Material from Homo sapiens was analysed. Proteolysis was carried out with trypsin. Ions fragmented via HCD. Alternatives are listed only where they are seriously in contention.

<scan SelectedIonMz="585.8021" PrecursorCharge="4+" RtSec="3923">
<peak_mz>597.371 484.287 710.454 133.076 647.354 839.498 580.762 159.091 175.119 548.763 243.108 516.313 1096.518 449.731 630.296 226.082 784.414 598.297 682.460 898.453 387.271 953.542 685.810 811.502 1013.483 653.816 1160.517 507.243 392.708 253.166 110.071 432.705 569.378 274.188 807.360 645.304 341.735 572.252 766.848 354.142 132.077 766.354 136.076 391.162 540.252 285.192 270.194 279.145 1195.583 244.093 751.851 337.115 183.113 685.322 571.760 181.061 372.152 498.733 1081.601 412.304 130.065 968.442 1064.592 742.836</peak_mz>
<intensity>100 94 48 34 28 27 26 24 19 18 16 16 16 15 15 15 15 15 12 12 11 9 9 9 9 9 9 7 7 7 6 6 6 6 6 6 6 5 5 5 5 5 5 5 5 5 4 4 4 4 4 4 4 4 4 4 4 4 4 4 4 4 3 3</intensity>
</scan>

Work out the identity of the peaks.
110.071 -> immonium H; 175.119 -> y1; 226.082 -> int(EN-18); 243.108 -> int(NQ); 244.093 -> int(EN); 253.166 -> b2-17; 270.194 -> b2; 274.188 -> y2; 354.142 -> int(ENQ-18); 372.152 -> int(ENQ); 387.271 -> y3; 392.708 -> y6^2; 449.731 -> y7^2; 484.287 -> b4; 498.733 -> y8-17^2; 507.243 -> y8^2; 516.313 -> y4; 548.763 -> y9-64^2; 569.378 -> a5; 571.760 -> y9-18^2; 572.252 -> y9-17^2; 580.762 -> y9^2; 597.371 -> b5; 598.297 -> y10-64^2; 630.296 -> y10^2; 647.354 -> y5; 682.460 -> a6; 685.322 -> y11-18^2; 685.810 -> y11-17^2; 710.454 -> b6; 742.836 -> y12-17^2; 784.414 -> y6; 807.360 -> y13-17^2; 811.502 -> a7; 839.498 -> b7; 898.453 -> y7; 953.542 -> b8; 1013.483 -> y8; 1081.601 -> b9; 1096.518 -> y9-64; 1160.517 -> y9; 1195.583 -> y10-64

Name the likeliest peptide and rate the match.
* IRVDILENQVM[Oxidation]DNHMELVR	very high, 99%

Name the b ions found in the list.
b2, b4, b5, b6, b7, b8 and b9.

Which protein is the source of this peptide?
Glutathione S-transferase Mu 5 (GSTM5, P46439), residues 95 to 113.